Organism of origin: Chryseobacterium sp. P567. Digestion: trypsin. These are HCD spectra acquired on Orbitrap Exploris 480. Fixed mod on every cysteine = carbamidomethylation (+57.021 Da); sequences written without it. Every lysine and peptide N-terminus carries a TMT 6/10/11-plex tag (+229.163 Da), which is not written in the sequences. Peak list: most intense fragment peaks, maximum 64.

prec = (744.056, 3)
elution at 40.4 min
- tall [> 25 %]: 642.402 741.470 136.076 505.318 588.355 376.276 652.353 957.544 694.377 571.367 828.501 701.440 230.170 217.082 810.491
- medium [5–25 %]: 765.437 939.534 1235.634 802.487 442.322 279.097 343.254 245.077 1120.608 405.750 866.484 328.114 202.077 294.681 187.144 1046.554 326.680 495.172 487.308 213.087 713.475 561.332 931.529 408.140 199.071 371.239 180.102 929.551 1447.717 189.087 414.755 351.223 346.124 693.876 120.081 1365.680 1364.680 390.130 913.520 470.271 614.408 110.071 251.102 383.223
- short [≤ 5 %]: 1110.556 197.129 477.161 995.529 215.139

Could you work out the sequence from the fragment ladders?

A neutral mass of 2229.146 Da follows from the precursor at m/z 744.056 with charge 3+.

y ladder (C-terminus first), start = water + proton (19.018):
y1 376.276: +357.258 = K(+229.16)
y2 505.318: +129.042 = E
y3 652.353: +147.035 = M(+15.99)
y4 765.437: +113.084 = L/I
y5 866.484: +101.047 = T
y6 995.529: +129.045 = E
y7 1110.556: +115.027 = D
What remains between the final y ion and the whole peptide (MH+)? 1119.60 = a gap, not read here

b series, reading in from the N-terminus, initial value a proton (1.007):
b1 343.254: +342.247 = L/I with the terminal +229.16
b2 442.322: +99.068 = V
b3 571.367: +129.045 = E
b4 642.402: +71.035 = A
b5 741.470: +99.068 = V
b6 828.501: +87.031 = S
b7 957.544: +129.043 = E
b8 1120.608: +163.064 = Y
b9 1235.634: +115.026 = D
b10 1364.680: +129.046 = E

Spectrum assigned to LVEAVSEYDETLM[+15.9949]EK (calc. 2229.149 Da). Caveat: nothing in these steps tells L from I.

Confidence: very high, 99%
Matched peaks: 376.276 = y1+; 505.318 = y2+; 652.353 = y3+; 326.680 = y3++; 765.437 = y4+; 383.223 = y4++; 866.484 = y5+; 995.529 = y6+; 1110.556 = y7+; 343.254 = b1+; 442.322 = b2+; 571.367 = b3+; 642.402 = b4+; 741.470 = b5+; 828.501 = b6+; 957.544 = b7+; 1120.608 = b8+; 1235.634 = b9+; 1364.680 = b10+; 487.308 = y2-H2O+; 588.355 = y3-CH4SO+; 294.681 = y3-CH4SO++; 701.440 = y4-CH4SO+; 351.223 = y4-CH4SO++; 802.487 = y5-CH4SO+; 931.529 = y6-CH4SO+; 1046.554 = y7-CH4SO+; 810.491 = b6-H2O+; 939.534 = b7-H2O+; 1447.717 = b11-H2O+; 614.408 = a4+; 713.475 = a5+; 929.551 = a7+; 187.144 = int(TL-CO); 189.087 = int(SE-CO); 197.129 = int(TL-H2O); 199.071 = int(SE-H2O); 215.139 = int(TL); 217.082 = int(SE); 245.077 = int(DE); 251.102 = int(YD-CO); 279.097 = int(YD); 328.114 = int(DET-H2O); 346.124 = int(DET); 390.130 = int(EYD-H2O); 408.140 = int(EYD); 495.172 = int(SEYD); 136.076 = imm(Y); 230.170 = cleaved tag; 1365.680 = b10+ isotope